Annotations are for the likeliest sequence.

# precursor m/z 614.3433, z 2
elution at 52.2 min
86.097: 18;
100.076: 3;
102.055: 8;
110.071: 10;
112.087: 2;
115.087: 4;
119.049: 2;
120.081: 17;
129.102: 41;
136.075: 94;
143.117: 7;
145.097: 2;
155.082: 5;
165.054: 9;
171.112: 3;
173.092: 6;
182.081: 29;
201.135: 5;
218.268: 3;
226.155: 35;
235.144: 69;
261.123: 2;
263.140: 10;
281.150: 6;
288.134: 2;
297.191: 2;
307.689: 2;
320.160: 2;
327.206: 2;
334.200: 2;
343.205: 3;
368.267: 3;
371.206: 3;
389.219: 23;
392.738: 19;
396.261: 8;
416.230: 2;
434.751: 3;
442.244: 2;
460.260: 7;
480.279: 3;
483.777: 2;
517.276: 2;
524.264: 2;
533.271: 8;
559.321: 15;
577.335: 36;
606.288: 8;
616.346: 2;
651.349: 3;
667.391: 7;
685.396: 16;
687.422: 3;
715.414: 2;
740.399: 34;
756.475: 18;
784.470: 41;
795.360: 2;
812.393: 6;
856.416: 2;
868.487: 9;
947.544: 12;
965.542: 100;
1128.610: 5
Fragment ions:
- imm Y, 136.075
- internal AV-CO, 143.117
- internal AV, 171.112
- y1, 182.081
- internal PK, 226.155
- a2, 235.144
- internal YP, 261.123
- b2, 263.140
- y2, 281.150
- internal PKA, 297.191
- internal YPK, 389.219
- internal PKAV, 396.261
- y7++, 434.751
- y4, 480.279
- y5, 577.335
- b5, 651.349
- y6, 740.399
- y7, 868.487
- b8, 947.544
- y8, 965.542
- y9, 1128.610
Possible sequences:
1. VYPKYPKAVY	confident
Monoisotopic mass: 1226.6699 Da
Error: +1.7 ppm
Matched intensity: 61%
Bond coverage: 8 of 9
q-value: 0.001
Protein: Refilin-B (RFLNB, Q8N5W9)
Protein positions: 169-178
Organism: Homo sapiens
Observed mass: 1226.672 Da
Order not shown by the fragments: K7-A8

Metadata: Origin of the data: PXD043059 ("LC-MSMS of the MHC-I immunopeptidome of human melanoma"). Sample organism: Homo sapiens. The sample: extract: MHC class I immunoprecipitated peptides. Peptides analyzed as is, no protease digest. Data acquired on orbitrap.